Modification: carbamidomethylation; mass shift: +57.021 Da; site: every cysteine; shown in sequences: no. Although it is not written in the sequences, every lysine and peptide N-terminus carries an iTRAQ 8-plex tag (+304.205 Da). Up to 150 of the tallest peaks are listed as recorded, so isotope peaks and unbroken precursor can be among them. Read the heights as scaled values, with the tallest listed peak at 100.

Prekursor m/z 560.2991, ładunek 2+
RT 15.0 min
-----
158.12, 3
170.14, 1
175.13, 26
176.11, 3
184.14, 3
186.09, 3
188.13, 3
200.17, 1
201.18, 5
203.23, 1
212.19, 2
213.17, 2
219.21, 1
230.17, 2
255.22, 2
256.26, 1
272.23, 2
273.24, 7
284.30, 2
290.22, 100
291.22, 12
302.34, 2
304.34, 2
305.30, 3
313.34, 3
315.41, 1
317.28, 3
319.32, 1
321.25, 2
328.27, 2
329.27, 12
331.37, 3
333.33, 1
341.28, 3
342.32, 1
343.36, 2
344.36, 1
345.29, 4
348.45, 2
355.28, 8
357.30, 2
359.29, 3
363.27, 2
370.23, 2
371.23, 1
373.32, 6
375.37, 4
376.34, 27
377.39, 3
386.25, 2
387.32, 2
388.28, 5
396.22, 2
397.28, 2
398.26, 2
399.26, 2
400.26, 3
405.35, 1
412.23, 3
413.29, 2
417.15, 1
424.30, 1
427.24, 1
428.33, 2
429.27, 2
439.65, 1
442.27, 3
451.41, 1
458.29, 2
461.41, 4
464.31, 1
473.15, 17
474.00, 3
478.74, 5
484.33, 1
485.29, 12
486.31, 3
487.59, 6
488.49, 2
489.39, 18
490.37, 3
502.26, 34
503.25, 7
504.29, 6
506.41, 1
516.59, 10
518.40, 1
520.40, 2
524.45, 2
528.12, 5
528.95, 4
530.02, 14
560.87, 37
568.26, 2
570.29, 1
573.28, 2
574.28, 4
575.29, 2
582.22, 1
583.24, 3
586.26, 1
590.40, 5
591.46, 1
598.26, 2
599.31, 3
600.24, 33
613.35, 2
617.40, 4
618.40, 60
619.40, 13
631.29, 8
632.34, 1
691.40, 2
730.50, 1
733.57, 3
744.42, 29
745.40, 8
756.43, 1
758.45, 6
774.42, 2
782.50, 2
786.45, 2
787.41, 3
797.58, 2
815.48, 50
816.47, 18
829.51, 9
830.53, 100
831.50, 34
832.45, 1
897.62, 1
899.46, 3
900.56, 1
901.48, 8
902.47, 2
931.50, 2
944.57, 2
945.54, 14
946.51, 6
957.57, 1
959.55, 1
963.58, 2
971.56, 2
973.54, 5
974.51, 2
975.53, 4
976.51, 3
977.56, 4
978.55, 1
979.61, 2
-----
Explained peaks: y(1) = 175.13, y(2) = 290.22, y(4) = 502.26, y(5) = 631.29, y(6) = 744.42, b(1) = 376.34, b(2) = 489.39, b(3) = 618.40, b(5) = 830.53, b(6) = 945.54, y(1)-NH3 = 158.12, y(2)-H2O = 272.23, y(4)-NH3 = 485.29, y(5)-H2O = 613.35, a(2) = 461.41, a(3) = 590.40, b(1)+i = 377.39, y(4)-NH3+i = 486.31, b(2)+i = 490.37, y(4)+i = 503.25, b(3)+i = 619.40, y(5)+i = 632.34, y(6)+i = 745.40, b(5)+i = 831.50, b(6)+i = 946.51
Ranking:
1) ALEPDDR | highly likely
Precursor mass error: -3.4 ppm
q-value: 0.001
Source protein: Chloride channel CLIC-like protein 1 (Clcc1, Q9WU61)
Neutral mass: 1118.584 Da
Residues the ladder does not order: P4-D5

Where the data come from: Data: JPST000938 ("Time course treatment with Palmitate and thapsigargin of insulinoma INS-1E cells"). The origin of the sample is Rattus rattus. Recorded for this sample: material: INS-1E insulinoma cells; strain: INS-1E. The digesting enzyme was trypsin. Spectra were acquired by CID fragmentation; the instrument was LTQ Orbitrap Velos. Fragment tolerance: 0.5 m/z.